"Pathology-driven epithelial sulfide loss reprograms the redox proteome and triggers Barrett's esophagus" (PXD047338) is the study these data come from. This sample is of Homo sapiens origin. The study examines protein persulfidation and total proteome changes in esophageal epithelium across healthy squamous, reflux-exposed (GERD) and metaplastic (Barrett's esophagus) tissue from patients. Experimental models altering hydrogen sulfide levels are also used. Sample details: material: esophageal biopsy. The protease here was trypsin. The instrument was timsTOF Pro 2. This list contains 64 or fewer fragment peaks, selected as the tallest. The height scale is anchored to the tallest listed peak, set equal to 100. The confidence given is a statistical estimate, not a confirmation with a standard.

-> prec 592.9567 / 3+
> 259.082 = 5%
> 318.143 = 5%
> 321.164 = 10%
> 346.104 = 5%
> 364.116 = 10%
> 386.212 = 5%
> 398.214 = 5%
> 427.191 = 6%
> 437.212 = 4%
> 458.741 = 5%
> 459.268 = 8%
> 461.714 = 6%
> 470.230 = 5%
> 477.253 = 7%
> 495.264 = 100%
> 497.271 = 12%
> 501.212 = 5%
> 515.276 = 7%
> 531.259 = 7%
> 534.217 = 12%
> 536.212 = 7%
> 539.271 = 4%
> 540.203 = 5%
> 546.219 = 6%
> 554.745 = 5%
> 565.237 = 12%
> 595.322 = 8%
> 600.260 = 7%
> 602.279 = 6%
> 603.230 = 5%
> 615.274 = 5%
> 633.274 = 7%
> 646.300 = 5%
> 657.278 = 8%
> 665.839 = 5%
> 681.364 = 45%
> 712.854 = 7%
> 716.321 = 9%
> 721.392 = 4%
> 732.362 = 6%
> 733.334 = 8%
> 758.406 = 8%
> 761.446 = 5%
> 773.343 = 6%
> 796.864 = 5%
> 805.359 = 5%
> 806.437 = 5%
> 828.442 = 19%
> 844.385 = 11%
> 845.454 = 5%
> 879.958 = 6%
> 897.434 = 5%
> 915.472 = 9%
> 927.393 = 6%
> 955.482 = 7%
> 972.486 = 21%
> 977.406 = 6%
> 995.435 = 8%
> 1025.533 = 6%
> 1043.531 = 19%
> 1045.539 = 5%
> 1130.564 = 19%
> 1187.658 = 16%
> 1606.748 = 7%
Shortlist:
1) GLM(+15.99)ESISAGSFSVPGGHK (very high, 99%)
Theoretical neutral mass: 1775.8512 Da
Matched intensity: 51%
Backbone bonds with an ion: 12 of 17
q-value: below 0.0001
From protein: Guanylate-binding protein 6 (GBP6, Q6ZN66)
Organism: Homo sapiens
Order not fixed by the main ion series: G1-L2, S12-V13, G15-K18
Assigned peaks:
- b3, 318.143
- int. M(+15.99)ES-H2O, 346.104
- int. M(+15.99)ES, 364.116
- y4, 398.214
- y5, 495.264
- b5, 534.217
- y14^2, 665.839
- y7, 681.364
- b7-H2O, 716.321
- y8, 828.442
- b9-H2O, 844.385
- y9, 915.472
- y10-NH3, 955.482
- y10, 972.486
- y11-H2O, 1025.533
- y11, 1043.531
- y12, 1130.564
- y16, 1606.748